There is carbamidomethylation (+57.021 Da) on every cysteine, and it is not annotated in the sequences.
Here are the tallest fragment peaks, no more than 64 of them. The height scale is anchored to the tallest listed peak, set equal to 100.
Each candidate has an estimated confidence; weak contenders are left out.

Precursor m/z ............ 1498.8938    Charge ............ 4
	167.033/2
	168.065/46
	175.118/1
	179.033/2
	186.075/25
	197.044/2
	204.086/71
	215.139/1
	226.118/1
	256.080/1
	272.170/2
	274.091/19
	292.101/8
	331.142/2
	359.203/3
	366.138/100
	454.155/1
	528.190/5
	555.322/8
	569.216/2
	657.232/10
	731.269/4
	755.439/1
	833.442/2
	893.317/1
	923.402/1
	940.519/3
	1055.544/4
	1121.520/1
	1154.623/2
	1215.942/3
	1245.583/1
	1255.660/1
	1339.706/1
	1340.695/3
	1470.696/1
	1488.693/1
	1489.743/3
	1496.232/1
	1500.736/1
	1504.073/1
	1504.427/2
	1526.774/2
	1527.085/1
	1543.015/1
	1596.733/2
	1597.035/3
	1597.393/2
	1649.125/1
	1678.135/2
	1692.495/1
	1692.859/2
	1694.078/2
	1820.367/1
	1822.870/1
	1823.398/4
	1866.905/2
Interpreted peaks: -
Best match: no confident match

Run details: The proteins were cleaved with trypsin. Method used for fragmentation: HCD.